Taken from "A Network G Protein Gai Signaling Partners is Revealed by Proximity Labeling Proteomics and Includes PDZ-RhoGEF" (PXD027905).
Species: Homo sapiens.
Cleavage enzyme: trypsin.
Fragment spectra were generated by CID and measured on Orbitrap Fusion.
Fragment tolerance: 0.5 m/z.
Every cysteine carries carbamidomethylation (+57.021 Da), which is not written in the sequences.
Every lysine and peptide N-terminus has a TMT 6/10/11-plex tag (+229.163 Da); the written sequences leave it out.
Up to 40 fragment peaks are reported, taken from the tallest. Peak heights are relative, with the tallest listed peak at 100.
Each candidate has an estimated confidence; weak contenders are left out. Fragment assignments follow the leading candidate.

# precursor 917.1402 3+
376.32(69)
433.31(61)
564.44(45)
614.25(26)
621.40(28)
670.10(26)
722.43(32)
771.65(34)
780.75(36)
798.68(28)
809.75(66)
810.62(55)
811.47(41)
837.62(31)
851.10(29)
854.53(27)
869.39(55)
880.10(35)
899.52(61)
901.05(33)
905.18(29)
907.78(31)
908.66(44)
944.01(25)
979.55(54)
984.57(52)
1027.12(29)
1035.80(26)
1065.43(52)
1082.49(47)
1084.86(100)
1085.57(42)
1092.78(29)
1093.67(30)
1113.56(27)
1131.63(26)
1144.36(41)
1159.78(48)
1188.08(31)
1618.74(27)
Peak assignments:
m/z 376.32: y1
m/z 433.31: y2
m/z 564.44: y3
m/z 621.40: y4
m/z 722.43: y5
m/z 837.62: y6
m/z 984.57: y7
m/z 1131.63: y8
m/z 1618.74: b12
m/z 809.75: b12++
m/z 1065.43: b16++
m/z 1093.67: b17++
m/z 1113.56: y8-H2O
m/z 899.52: b6-H2O
m/z 1084.86: b17-H2O++
Candidates:
1) SQIMLDMLTENLFFDTGMGK (prob. 0.90)
Modified residues: only the fixed ones; Molecular formula: C116[13C]8H199N25[15N]2O36S3; Theoretical neutral mass: 2748.3942 Da; Error: +1.7 ppm; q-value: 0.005; Protein match: Sterile alpha motif domain-containing protein 9 (SAMD9, Q5K651); Protein positions: 1005-1024; Taxon: Homo sapiens